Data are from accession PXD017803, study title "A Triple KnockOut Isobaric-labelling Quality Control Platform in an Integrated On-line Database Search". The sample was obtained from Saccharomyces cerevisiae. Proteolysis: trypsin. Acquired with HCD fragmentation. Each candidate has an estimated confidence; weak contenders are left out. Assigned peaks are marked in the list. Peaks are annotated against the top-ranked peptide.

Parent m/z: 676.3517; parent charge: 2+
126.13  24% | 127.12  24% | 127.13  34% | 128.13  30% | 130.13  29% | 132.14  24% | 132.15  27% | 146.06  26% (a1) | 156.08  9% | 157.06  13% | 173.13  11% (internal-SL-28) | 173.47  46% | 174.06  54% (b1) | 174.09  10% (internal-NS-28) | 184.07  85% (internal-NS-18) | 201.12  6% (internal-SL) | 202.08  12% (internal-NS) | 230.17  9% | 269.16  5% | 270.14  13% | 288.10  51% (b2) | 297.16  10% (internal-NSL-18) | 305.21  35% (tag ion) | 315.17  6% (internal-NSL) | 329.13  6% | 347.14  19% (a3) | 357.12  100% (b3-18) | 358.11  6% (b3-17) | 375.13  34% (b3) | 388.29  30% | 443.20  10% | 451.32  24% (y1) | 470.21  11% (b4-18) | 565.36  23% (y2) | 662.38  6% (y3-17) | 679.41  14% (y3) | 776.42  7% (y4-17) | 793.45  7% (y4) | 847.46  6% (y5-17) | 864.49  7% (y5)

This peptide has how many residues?
9 residues long.

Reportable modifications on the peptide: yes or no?
The answer is yes: acetylation on the N-terminus and an iTRAQ 8-plex tag on K9.

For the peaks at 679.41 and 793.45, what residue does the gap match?
Gap of 114.04 observed, consistent with residue mass 114.04 for asparagine (N).

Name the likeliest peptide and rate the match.
(ac)-MNSLANNNK(itraq8) (prob. 99%)

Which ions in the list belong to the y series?
y1, y2, y3, y4 and y5.

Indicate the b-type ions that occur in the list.
b1, b2 and b3.

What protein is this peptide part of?
Centromere-binding protein 1 (CBF1, P17106), residues 1 to 9.